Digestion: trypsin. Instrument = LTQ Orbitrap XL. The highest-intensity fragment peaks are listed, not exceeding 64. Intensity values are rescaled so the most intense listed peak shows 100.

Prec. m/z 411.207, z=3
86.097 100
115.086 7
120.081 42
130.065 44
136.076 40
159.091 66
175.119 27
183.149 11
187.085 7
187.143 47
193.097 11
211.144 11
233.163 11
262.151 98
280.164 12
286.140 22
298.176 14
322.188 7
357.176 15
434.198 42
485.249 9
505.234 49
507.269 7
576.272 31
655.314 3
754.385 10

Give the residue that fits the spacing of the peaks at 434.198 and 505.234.
The gap equals 71.036 and corresponds to alanine (A), which has a residue mass of 71.037.

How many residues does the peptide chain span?
12 residues in total.

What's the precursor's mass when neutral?
From (m/z − 1.00728) × 3 we get 1230.599 Da.

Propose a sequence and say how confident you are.
* IGDLAWAAGDSR - secure, 99%

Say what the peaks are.
immonium L/I 86.097, immonium W 159.091, y1 175.119, y2 262.151, b3 286.140, int GDLA 357.176, y4 434.198, y5 505.234, y6 576.272

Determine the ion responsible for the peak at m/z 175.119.
The ion y1 gives the peak at m/z 175.119; it corresponds to the last residue (R), charge 1+.

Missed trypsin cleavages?
Count: 0.

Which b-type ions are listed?
b3.

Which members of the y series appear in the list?
y1, y2, y4, y5 and y6.